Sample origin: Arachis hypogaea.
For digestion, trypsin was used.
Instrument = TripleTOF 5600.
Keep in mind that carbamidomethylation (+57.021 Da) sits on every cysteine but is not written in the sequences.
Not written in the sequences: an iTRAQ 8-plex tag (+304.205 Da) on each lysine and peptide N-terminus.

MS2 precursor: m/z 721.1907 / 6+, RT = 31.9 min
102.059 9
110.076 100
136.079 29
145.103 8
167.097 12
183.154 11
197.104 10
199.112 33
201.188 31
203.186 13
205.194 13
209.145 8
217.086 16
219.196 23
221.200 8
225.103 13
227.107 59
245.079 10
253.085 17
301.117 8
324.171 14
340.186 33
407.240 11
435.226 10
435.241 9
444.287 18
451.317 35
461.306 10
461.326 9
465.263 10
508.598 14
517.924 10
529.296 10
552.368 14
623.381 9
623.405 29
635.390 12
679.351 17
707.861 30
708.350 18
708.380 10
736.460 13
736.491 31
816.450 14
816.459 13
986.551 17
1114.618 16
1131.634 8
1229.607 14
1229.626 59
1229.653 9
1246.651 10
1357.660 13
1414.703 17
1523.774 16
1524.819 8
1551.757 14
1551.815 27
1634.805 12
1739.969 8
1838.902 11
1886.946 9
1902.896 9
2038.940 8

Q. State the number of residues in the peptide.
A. It has 34 residues.

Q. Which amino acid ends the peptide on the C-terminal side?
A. Lysine (K).

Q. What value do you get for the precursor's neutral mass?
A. 4321.101 Da = 6 × (m/z − 1.00728).

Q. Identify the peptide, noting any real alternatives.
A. RPEEIGAGDQGHM(+15.99)FGYATDETPELMPLSHVLATK
P(correct): 85%
Runners-up: RPEEIGAGDQGHMFGYATDETPELM(+15.99)PLSHVLATK (15%)
Localization is not certain.

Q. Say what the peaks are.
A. 451.32 y1 +K; 552.37 y2 +T; 623.41 y3 +A; 736.49 y4 +L; 635.39 y9^2+; 1739.97 y13; 461.31 b1 +R; 816.45 b4 +PEE; 465.26 b5^2+ +I; 986.55 b6 +G; 529.30 b7^2+ +A; 1114.62 b8 +G; 1229.65 b9 +D; 679.35 b10^2+ +Q; 1414.70 b11 +G; 707.86 b11^2+; 1551.76 b12 +H; 517.92 b12^3+; 1902.90 b15 +M(+15.99)FG; 1634.81 b13-CH4SO; 1838.90 b15-CH4SO; 1523.77 a12; 340.19 int(PEL)

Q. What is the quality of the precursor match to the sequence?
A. Taking 721.2008 as the calculated m/z, the error equals -13.9 ppm.

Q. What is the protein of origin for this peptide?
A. S-adenosylmethionine synthase (Ahy_A01g000520, A0A445EKE3), residues 116 to 149.

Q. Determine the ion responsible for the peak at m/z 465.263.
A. m/z 465.263 is labelled b5^2+, which refers to the first 5 residues (RPEEI), charge 2+.